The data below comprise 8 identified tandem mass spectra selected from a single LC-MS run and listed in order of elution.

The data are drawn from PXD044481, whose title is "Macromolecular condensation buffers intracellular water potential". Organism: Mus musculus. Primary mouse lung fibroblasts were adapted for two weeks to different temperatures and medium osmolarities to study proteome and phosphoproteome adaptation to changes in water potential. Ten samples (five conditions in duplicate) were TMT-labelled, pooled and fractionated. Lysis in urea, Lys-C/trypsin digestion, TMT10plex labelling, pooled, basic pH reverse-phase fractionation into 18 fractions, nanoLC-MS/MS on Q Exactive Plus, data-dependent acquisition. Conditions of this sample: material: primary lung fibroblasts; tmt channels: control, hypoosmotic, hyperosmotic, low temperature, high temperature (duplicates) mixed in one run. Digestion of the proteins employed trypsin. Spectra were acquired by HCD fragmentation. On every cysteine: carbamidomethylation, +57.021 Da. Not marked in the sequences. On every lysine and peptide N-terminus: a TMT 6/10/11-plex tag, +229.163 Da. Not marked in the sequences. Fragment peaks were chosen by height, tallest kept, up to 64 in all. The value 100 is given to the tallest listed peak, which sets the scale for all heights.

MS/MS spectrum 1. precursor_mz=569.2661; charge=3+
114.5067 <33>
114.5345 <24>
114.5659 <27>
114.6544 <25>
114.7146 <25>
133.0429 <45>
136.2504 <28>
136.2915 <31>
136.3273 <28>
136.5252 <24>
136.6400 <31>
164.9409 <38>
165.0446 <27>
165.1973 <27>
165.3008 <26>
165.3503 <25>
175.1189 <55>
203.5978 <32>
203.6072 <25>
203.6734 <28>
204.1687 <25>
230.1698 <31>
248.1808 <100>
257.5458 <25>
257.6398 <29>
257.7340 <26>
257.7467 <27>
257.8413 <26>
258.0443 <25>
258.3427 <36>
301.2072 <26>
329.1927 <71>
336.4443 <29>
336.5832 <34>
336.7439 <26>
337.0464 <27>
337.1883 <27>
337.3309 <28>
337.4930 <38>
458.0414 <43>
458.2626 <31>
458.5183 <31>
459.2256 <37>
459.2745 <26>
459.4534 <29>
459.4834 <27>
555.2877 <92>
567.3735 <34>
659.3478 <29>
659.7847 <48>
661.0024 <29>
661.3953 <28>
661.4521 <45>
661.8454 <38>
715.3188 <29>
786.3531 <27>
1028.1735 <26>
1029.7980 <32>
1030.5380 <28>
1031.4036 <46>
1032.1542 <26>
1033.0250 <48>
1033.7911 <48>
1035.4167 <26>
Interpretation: AASSGGGSDACPEGPR selected as M+1 (90%)
Mods: only the fixed ones
Bond coverage: 7 of 15
Species: Mus musculus
Order not fixed by the main ion series: A2-S3, S4-D9, P12-E13, G14-P15
Annotation:
| m/z | ion |
|---|---|
| 175.1189 | y1 |
| 329.1927 | y3 |
| 555.2877 | y5 |
| 715.3188 | y6 |
| 786.3531 | y7 |
| 301.2072 | b1 |
| 459.2745 | b3 |
| 133.0429 | Imm-C(cam) |
| 230.1698 | tag ion |

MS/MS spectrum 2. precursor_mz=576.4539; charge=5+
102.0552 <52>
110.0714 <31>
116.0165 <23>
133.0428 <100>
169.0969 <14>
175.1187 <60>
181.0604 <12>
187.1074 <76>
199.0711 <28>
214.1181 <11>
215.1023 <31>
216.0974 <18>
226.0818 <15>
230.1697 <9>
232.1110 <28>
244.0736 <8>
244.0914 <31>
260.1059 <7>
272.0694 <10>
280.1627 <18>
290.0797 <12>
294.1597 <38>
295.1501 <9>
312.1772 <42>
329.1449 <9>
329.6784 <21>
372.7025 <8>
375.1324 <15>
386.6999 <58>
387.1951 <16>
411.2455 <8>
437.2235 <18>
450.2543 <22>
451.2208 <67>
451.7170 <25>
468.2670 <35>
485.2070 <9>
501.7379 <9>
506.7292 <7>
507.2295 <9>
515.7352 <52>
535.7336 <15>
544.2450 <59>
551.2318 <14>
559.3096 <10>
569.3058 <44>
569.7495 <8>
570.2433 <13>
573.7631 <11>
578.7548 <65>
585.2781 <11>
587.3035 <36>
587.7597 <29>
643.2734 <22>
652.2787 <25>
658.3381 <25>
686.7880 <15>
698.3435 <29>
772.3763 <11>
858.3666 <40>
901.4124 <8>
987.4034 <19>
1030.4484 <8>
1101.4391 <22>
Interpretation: GYHANEEGSECVDVNECETGVHR selected as M+1 (99%)
Mods: only the fixed ones
Bond coverage: 10 of 22
Species: Mus musculus
Order not fixed by the main ion series: G1-Y2, G8-T19
Annotation:
| m/z | ion |
|---|---|
| 175.1187 | y1 |
| 312.1772 | y2 |
| 411.2455 | y3 |
| 468.2670 | y4 |
| 450.2543 | b2 |
| 294.1597 | b3(2+) |
| 329.6784 | b4(2+) |
| 386.6999 | b5(2+) |
| 451.2208 | b6(2+) |
| 515.7352 | b7(2+) |
| 295.1501 | y2-NH3 |
| 485.2070 | y8-H2O(2+) |
| 1101.4391 | y19-H2O(2+) |
| 507.2295 | b7-NH3(2+) |
| 535.7336 | b8-NH3(2+) |
| 187.1074 | VD-CO internal |
| 214.1181 | VN internal |
| 215.1023 | VD internal |
| 216.0974 | NE-CO internal |
| 226.0818 | NE-H2O internal |
| 232.1110 | CV-CO internal |
| 244.0914 | NE internal |
| 260.1059 | CV internal |
| 272.0694 | EC-H2O internal |
| 290.0797 | EC internal |
| 329.1449 | DVN internal |
| 375.1324 | CVD internal |
| 102.0552 | Imm-E |
| 110.0714 | Imm-H |
| 133.0428 | Imm-C(cam) |
| 230.1697 | tag ion |

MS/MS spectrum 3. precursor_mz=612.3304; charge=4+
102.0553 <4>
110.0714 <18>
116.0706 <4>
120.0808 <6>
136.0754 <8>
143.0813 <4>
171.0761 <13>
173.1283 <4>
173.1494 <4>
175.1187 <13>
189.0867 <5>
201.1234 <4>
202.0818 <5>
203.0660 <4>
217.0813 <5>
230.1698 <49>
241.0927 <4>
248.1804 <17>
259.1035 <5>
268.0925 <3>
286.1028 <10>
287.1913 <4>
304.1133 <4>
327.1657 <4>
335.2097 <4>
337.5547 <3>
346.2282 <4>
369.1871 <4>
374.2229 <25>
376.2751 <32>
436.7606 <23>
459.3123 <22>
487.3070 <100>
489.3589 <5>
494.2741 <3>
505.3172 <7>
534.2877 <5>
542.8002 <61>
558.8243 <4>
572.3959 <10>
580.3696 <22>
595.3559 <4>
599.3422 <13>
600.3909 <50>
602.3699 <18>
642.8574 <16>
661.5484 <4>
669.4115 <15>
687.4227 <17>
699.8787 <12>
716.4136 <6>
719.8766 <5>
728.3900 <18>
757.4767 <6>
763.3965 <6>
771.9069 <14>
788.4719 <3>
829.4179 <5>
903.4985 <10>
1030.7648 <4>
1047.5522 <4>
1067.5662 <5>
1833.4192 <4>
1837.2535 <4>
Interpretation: GSLISTDSGNSLPDRNPEK selected as M+1 (99%)
Mods: only the fixed ones
Bond coverage: 18 of 18
Species: Mus musculus
Order not fixed by the main ion series: none
Annotation:
| m/z | ion |
|---|---|
| 376.2751 | y1 |
| 505.3172 | y2 |
| 602.3699 | y3 |
| 716.4136 | y4 |
| 436.7606 | y5(2+) |
| 494.2741 | y6(2+) |
| 542.8002 | y7(2+) |
| 599.3422 | y8(2+) |
| 642.8574 | y9(2+) |
| 699.8787 | y10(2+) |
| 728.3900 | y11(2+) |
| 771.9069 | y12(2+) |
| 829.4179 | y13(2+) |
| 287.1913 | b1 |
| 374.2229 | b2 |
| 487.3070 | b3 |
| 600.3909 | b4 |
| 687.4227 | b5 |
| 788.4719 | b6 |
| 903.4985 | b7 |
| 1047.5522 | b9 |
| 1067.5662 | y7-NH3 |
| 534.2877 | y7-NH3(2+) |
| 719.8766 | y11-NH3(2+) |
| 763.3965 | y12-NH3(2+) |
| 669.4115 | b5-H2O |
| 346.2282 | a2 |
| 459.3123 | a3 |
| 572.3959 | a4 |
| 171.0761 | ST-H2O internal |
| 173.1283 | SL-CO internal |
| 189.0867 | ST internal |
| 201.1234 | SL internal |
| 202.0818 | NS internal |
| 203.0660 | DS internal |
| 217.0813 | TD internal |
| 241.0927 | SGN-H2O internal |
| 259.1035 | SGN internal |
| 286.1028 | STD-H2O internal |
| 304.1133 | STD internal |
| 369.1871 | PDR internal |
| 102.0553 | Imm-E |
| 230.1698 | tag ion |

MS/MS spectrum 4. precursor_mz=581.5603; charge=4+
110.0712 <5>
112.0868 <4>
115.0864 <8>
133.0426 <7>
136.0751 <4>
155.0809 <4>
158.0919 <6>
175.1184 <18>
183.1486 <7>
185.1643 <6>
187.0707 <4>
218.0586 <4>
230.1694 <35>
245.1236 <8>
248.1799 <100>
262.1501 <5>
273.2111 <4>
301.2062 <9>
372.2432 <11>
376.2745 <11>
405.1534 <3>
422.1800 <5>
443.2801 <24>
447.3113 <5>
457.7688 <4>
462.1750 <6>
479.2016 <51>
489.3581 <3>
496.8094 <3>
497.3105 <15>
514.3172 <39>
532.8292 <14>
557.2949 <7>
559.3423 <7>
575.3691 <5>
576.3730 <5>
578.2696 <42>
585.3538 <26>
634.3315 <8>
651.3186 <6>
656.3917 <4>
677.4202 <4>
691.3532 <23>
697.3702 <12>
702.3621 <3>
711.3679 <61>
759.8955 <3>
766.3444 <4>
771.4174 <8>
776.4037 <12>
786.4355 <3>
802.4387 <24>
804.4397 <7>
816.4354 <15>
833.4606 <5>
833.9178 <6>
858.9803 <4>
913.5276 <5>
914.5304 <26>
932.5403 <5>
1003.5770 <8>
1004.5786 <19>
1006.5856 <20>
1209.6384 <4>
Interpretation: AAAAAADGERPGPGPLLVGCSR selected as M+1 (99%)
Mods: only the fixed ones
Bond coverage: 17 of 21
Species: Mus musculus
Order not fixed by the main ion series: G8-R10, P11-G12, P13-G14
Annotation:
| m/z | ion |
|---|---|
| 175.1184 | y1 |
| 262.1501 | y2 |
| 422.1800 | y3 |
| 479.2016 | y4 |
| 578.2696 | y5 |
| 691.3532 | y6 |
| 804.4397 | y7 |
| 1209.6384 | y12 |
| 776.4037 | y15(2+) |
| 833.9178 | y16(2+) |
| 301.2062 | b1 |
| 372.2432 | b2 |
| 443.2801 | b3 |
| 514.3172 | b4 |
| 585.3538 | b5 |
| 656.3917 | b6 |
| 771.4174 | b7 |
| 557.2949 | b10(2+) |
| 634.3315 | b12(2+) |
| 711.3679 | b14(2+) |
| 759.8955 | b15(2+) |
| 816.4354 | b16(2+) |
| 158.0919 | y1-NH3 |
| 245.1236 | y2-NH3 |
| 405.1534 | y3-NH3 |
| 462.1750 | y4-NH3 |
| 702.3621 | b14-H2O(2+) |
| 273.2111 | a1 |
| 155.0809 | PG internal |
| 187.0707 | AD internal |
| 218.0586 | GC internal |
| 112.0868 | Imm-R-NH3 |
| 133.0426 | Imm-C(cam) |
| 230.1694 | tag ion |

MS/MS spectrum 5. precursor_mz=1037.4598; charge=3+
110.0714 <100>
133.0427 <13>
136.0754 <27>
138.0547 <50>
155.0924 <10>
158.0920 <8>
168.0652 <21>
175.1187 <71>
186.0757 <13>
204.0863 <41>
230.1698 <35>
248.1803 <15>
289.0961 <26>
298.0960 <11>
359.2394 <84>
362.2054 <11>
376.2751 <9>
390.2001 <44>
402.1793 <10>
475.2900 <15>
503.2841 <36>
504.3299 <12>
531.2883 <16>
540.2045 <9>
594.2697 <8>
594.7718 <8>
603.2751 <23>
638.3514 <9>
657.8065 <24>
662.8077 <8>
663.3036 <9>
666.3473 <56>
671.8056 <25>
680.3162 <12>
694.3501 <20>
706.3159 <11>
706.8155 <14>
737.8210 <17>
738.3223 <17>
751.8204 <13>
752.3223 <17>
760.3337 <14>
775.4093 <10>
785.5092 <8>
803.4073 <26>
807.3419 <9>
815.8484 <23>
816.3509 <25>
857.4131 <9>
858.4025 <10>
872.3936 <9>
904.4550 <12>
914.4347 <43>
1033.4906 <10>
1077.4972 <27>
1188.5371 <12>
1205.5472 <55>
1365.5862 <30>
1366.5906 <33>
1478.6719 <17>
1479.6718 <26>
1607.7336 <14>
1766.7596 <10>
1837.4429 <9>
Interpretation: CLYHTEGDHCQLCQYGYYGDALR selected as M+2 (98%)
Mods: only the fixed ones
Bond coverage: 18 of 22
Species: Mus musculus
Order not fixed by the main ion series: G7-D8, C13-Q14, G19-D20, A21-L22
Annotation:
| m/z | ion |
|---|---|
| 175.1187 | y1 |
| 359.2394 | y3 |
| 531.2883 | y5 |
| 694.3501 | y6 |
| 857.4131 | y7 |
| 914.4347 | y8 |
| 1077.4972 | y9 |
| 1365.5862 | y11 |
| 1478.6719 | y12 |
| 1766.7596 | y14 |
| 390.2001 | b1 |
| 503.2841 | b2 |
| 666.3473 | b3 |
| 803.4073 | b4 |
| 904.4550 | b5 |
| 1033.4906 | b6 |
| 1205.5472 | b8 |
| 603.2751 | b8(2+) |
| 671.8056 | b9(2+) |
| 751.8204 | b10(2+) |
| 815.8484 | b11(2+) |
| 872.3936 | b12(2+) |
| 158.0920 | y1-NH3 |
| 1188.5371 | y10-NH3 |
| 594.7718 | y10-NH3(2+) |
| 594.2697 | b8-H2O(2+) |
| 807.3419 | b11-NH3(2+) |
| 362.2054 | a1 |
| 475.2900 | a2 |
| 638.3514 | a3 |
| 775.4093 | a4 |
| 289.0961 | CQ internal |
| 298.0960 | HC internal |
| 402.1793 | YHT internal |
| 110.0714 | Imm-H |
| 133.0427 | Imm-C(cam) |
| 136.0754 | Imm-Y |
| 230.1698 | tag ion |
| 752.3223 | b10(2+) M+1 |
| 816.3509 | b11(2+) M+1 |
| 1366.5906 | y11 M+1 |
| 1479.6718 | y12 M+1 |

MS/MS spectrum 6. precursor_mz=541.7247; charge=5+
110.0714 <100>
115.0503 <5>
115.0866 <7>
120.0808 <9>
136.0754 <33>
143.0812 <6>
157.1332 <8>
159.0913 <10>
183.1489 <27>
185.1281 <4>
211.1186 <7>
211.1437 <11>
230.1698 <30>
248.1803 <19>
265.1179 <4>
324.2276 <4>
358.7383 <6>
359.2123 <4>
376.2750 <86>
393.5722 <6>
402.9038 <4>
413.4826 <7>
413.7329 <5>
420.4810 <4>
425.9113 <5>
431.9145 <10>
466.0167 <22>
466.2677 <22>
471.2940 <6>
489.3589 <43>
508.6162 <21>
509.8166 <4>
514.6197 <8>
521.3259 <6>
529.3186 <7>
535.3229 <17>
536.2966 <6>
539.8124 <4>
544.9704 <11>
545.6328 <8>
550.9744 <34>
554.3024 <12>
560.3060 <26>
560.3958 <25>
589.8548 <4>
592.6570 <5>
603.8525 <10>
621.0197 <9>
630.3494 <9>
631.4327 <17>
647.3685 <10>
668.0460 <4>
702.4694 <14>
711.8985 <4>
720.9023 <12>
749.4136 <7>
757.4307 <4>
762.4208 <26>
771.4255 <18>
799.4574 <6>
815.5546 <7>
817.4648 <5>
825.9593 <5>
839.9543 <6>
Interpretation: EKPQQHSFTHPLLAAALK selected as M+1 (99%)
Mods: only the fixed ones
Bond coverage: 16 of 17
Species: Mus musculus
Order not fixed by the main ion series: P3-Q4
Annotation:
| m/z | ion |
|---|---|
| 376.2750 | y1 |
| 489.3589 | y2 |
| 560.3958 | y3 |
| 631.4327 | y4 |
| 702.4694 | y5 |
| 815.5546 | y6 |
| 359.2123 | b1 |
| 358.7383 | b2(2+) |
| 471.2940 | b4(2+) |
| 535.3229 | b5(2+) |
| 603.8525 | b6(2+) |
| 402.9038 | b6(3+) |
| 647.3685 | b7(2+) |
| 431.9145 | b7(3+) |
| 720.9023 | b8(2+) |
| 771.4255 | b9(2+) |
| 514.6197 | b9(3+) |
| 839.9543 | b10(2+) |
| 560.3060 | b10(3+) |
| 592.6570 | b11(3+) |
| 630.3494 | b12(3+) |
| 668.0460 | b13(3+) |
| 711.8985 | b8-H2O(2+) |
| 762.4208 | b9-H2O(2+) |
| 115.0866 | AA-CO internal |
| 143.0812 | AA internal |
| 157.1332 | LA-CO internal |
| 183.1489 | PL-CO internal |
| 185.1281 | LA internal |
| 211.1437 | PL internal |
| 324.2276 | PLL internal |
| 110.0714 | Imm-H |
| 120.0808 | Imm-F |
| 230.1698 | tag ion |

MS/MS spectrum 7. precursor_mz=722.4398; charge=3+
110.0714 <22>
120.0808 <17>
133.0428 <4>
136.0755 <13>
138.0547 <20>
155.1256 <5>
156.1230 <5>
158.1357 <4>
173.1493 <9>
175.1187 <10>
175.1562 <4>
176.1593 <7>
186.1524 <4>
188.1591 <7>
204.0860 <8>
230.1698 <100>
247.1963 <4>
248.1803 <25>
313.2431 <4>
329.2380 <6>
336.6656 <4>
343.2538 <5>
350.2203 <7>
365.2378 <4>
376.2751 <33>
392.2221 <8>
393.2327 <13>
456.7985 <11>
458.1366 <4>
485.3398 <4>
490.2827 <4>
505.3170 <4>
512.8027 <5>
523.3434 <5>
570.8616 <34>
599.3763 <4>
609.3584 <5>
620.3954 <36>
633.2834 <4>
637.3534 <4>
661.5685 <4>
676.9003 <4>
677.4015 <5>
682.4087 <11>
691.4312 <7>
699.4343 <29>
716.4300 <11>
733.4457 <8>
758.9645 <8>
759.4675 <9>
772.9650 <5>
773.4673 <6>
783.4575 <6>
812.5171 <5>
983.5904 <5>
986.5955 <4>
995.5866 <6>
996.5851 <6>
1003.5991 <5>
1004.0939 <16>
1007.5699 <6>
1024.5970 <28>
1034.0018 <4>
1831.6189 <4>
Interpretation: VRVDLPDKYPFK selected as M+1 (99%)
Mods: only the fixed ones
Bond coverage: 9 of 11
Species: Mus musculus
Order not fixed by the main ion series: V3-D4, P6-D7
Annotation:
| m/z | ion |
|---|---|
| 376.2751 | y1 |
| 523.3434 | y2 |
| 620.3954 | y3 |
| 783.4575 | y4 |
| 570.8616 | y5(2+) |
| 676.9003 | y7(2+) |
| 733.4457 | y8(2+) |
| 329.2380 | b1 |
| 485.3398 | b2 |
| 699.4343 | b4 |
| 350.2203 | b4(2+) |
| 812.5171 | b5 |
| 1024.5970 | b7 |
| 512.8027 | b7(2+) |
| 691.4312 | b8(2+) |
| 772.9650 | b9(2+) |
| 682.4087 | b4-NH3 |
| 1007.5699 | b7-NH3 |
| 716.4300 | prec-NH3(3+) |
| 120.0808 | Imm-F |
| 136.0755 | Imm-Y |
| 230.1698 | tag ion |
| 677.4015 | y7(2+) M+1 |
| 773.4673 | b9(2+) M+1 |

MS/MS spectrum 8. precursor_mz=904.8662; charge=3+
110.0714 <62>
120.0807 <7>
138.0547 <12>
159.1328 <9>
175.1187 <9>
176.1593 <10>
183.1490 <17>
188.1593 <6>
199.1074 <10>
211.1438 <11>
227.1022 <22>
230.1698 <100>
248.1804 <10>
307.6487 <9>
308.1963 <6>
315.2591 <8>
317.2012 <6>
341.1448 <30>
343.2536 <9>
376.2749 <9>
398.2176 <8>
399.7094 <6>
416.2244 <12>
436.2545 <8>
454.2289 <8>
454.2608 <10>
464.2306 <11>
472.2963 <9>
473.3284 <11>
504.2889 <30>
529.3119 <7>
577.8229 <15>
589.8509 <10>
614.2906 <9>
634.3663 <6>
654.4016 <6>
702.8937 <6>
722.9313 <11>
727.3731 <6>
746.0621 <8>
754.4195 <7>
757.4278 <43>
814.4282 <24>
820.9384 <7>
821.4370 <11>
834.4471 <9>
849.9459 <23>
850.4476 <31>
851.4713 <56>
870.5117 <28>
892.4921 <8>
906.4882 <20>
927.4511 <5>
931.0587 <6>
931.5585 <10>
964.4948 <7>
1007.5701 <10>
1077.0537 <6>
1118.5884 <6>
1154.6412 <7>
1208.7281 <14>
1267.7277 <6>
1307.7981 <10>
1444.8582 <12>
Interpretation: IEGLDIHFIHVKPPQLPSGR selected as M+1 (99%)
Mods: only the fixed ones
Bond coverage: 14 of 19
Species: Mus musculus
Order not fixed by the main ion series: L4-D5, P14-L16, P17-G19
Annotation:
| m/z | ion |
|---|---|
| 175.1187 | y1 |
| 416.2244 | y4 |
| 754.4195 | y7 |
| 851.4713 | y8 |
| 1208.7281 | y9 |
| 1307.7981 | y10 |
| 654.4016 | y10(2+) |
| 1444.8582 | y11 |
| 722.9313 | y11(2+) |
| 343.2536 | b1 |
| 472.2963 | b2 |
| 529.3119 | b3 |
| 757.4278 | b5 |
| 870.5117 | b6 |
| 1007.5701 | b7 |
| 504.2889 | b7(2+) |
| 1154.6412 | b8 |
| 577.8229 | b8(2+) |
| 1267.7277 | b9 |
| 634.3663 | b9(2+) |
| 702.8937 | b10(2+) |
| 931.0587 | b12(2+) |
| 398.2176 | y4-H2O |
| 834.4471 | y8-NH3 |
| 315.2591 | a1 |
| 183.1490 | LP-CO internal |
| 211.1438 | LP internal |
| 436.2545 | PPQL internal |
| 110.0714 | Imm-H |
| 120.0807 | Imm-F |
| 230.1698 | tag ion |
| 931.5585 | b12(2+) M+1 |